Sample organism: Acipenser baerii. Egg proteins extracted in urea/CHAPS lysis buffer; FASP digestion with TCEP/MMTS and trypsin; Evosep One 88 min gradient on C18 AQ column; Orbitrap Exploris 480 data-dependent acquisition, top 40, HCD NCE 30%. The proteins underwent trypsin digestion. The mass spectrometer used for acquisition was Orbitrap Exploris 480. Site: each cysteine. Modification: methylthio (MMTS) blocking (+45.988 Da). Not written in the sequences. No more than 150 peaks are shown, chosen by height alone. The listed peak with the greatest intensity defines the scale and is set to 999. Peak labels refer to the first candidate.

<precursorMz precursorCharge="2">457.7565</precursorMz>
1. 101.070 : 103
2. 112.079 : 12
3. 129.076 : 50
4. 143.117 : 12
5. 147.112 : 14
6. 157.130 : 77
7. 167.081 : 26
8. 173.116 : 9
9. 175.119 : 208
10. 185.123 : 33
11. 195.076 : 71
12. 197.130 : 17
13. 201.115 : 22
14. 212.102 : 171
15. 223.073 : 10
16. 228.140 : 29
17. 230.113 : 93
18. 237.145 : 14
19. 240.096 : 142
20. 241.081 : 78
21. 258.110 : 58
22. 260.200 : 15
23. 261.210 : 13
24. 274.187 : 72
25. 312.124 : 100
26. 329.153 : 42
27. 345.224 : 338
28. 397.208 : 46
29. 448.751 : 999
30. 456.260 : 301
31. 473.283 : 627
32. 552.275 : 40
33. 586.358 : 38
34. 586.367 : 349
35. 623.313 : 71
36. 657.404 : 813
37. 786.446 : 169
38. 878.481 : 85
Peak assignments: y1 at 175.119, y2 at 274.187, y3 at 345.224, y4 at 473.283, y4++ at 237.145, y5 at 586.367, y6 at 657.404, y7 at 786.446, b2 at 258.110, b2-H2O at 240.096, b2-NH3 at 241.081, b5-H2O at 552.275, b6-H2O at 623.313, a1 at 101.070, a2 at 230.113, prec-H2O++ at 448.751
Likeliest peptide: QEALQAVR
Certainty: confident
Chemical formula: C38H67N13O13 | Calculated monoisotopic mass: 913.4981 Da | Intensity explained: 78% | Cleavages seen: 7 of 7 | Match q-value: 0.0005 | Stretches of unproven order: none